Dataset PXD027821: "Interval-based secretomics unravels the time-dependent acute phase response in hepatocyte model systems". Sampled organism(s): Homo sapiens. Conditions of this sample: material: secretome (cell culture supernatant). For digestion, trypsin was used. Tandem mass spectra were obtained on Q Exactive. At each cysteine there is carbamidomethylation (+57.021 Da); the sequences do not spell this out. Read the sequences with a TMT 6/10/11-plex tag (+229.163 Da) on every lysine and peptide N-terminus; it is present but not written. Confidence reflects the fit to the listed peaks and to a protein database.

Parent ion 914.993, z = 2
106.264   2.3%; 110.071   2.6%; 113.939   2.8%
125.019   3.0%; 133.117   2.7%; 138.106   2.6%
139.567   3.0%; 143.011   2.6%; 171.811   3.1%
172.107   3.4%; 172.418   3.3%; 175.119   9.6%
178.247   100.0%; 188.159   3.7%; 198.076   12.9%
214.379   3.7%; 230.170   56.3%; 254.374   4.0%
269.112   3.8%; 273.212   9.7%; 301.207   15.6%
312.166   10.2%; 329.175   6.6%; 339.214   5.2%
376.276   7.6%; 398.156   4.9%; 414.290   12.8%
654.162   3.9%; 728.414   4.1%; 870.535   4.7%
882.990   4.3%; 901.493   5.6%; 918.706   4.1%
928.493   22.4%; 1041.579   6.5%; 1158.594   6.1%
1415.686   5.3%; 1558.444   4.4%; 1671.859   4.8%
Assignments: y1+ +R (175.12), y8+ (901.49), y11+ +GAE (1158.59), y13+ +QE (1415.69), b1+ +A (301.21), b2+ +L (414.29), b5+ +QEG (728.41), b7+ +AE (928.49), b8+ +I (1041.58), y3-NH3+ (312.17), a1+ (273.21), tag ion (230.17)
Sequence: ALQEGAEIVVCTPGR
ID confidence: 99%
Other candidates: nothing close
Modifications: only the fixed ones | Chemical formula: C75[13C]4H134N21[15N]O25S | Explained intensity: 44% | Bonds covered: 7 of 14 | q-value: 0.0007 | Precursor neutral mass: 1827.971 Da